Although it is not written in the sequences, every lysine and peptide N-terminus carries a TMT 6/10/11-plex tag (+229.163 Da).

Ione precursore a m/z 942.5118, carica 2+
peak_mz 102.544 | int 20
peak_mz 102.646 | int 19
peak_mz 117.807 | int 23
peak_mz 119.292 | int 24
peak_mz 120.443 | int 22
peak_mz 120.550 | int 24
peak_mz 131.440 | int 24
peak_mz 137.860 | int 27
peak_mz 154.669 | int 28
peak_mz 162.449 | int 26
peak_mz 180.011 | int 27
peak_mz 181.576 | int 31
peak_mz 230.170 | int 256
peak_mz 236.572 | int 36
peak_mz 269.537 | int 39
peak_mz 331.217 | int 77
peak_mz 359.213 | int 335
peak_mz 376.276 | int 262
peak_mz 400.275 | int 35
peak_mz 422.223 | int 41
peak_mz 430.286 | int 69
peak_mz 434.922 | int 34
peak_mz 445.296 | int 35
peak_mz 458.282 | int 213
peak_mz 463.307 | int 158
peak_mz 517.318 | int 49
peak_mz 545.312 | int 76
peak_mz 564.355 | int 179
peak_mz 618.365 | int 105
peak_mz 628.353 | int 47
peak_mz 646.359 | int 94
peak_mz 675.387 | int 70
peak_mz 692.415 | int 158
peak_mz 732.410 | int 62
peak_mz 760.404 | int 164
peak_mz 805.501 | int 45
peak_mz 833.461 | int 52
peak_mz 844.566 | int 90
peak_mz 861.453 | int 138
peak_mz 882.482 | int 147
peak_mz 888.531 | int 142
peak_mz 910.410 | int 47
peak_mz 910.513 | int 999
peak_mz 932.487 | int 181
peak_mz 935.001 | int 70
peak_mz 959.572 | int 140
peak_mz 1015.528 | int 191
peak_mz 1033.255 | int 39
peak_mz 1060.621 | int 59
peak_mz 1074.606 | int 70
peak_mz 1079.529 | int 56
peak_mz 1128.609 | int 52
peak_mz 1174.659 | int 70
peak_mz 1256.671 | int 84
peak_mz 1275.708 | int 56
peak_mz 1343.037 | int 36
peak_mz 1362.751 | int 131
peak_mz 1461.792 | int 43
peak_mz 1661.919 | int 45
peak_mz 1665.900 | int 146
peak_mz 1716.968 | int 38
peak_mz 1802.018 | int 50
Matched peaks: 376.276 is y1 +K | 463.307 is y2 +S | 564.355 is y3 +T | 692.415 is y4 +Q | 805.501 is y5 +I | 359.213 is b1 +E | 458.282 is b2 +V | 545.312 is b3 +S | 646.359 is b4 +T | 760.404 is b5 +N | 861.453 is b6 +T | 932.487 is b7 +A | 1079.529 is b8 +M[+15.9949] | 445.296 is y2-H2O | 675.387 is y4-NH3 | 888.531 is y6-CH4SO | 959.572 is y7-CH4SO | 1060.621 is y8-CH4SO | 1174.659 is y9-CH4SO | 1275.708 is y10-CH4SO | 1362.751 is y11-CH4SO | 628.353 is b4-H2O | 1015.528 is b8-CH4SO | 1128.609 is b9-CH4SO | 1256.671 is b10-CH4SO | 331.217 is a1 | 430.286 is a2 | 517.318 is a3 | 618.365 is a4 | 732.410 is a5 | 833.461 is a6 | 910.513 is precursor-CH4SO++ | 230.170 is whole tag
Sequence: EVSTNTAM[+15.9949]IQTSK
Chance of being right: 99%
PTMs: oxidation on M8; Molecular formula: C73[13C]8H140N18[15N]2O28S; Theoretical neutral mass: 1883.0076 Da; Mass error: +0.8 ppm; Bonds covered: 12 of 12; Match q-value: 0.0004; Protein match: Keratin 13 (KRT15, A0A8C0S955); Protein positions: 325-337; Residues whose order the peaks leave open: none

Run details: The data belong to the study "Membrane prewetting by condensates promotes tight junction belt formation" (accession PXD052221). The biological source of the sample is Canis lupus familiaris. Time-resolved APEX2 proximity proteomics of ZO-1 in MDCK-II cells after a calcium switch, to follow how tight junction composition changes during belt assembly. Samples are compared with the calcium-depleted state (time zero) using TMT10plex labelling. Sample details: strain: MDCK-II. Protease used: trypsin. Instrument of acquisition: Orbitrap Fusion Lumos.